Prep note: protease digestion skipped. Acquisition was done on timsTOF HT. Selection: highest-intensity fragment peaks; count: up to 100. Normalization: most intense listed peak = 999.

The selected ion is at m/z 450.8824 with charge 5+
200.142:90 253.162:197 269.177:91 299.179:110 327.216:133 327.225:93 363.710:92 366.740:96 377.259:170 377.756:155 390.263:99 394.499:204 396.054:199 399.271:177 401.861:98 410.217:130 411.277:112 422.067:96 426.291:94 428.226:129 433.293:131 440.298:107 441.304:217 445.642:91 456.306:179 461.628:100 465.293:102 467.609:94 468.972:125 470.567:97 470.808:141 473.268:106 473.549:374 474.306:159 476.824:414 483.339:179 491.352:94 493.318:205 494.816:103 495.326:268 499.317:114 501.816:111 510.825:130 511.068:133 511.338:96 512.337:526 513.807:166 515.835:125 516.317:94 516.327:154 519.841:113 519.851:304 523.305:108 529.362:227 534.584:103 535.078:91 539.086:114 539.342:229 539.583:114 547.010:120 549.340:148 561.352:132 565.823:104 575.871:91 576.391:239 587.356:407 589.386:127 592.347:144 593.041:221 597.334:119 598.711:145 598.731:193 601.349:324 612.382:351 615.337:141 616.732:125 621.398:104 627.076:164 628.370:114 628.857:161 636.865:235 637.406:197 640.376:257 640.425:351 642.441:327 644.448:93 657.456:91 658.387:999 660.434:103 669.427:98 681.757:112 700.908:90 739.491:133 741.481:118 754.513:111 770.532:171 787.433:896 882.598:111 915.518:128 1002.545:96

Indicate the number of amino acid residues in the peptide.
Length: 21 residues.

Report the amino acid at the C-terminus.
Glutamate (E)

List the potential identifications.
{"PLGLRGKKKAAKSKEAARLVE": "99%"}

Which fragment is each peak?
269.177: b5++
299.179: int(AAR)
399.271: int(KKAA)
428.226: int(EAAR)
440.298: int(LGLR)
467.609: y13+++
473.268: int(KSKE)
516.317: y4
565.823: y10++
587.356: y5
592.347: y11-H2O++
601.349: y11++
636.865: y12++
640.376: y6-H2O
658.387: y6
700.908: y13++
787.433: y7
915.518: y8
1002.545: y9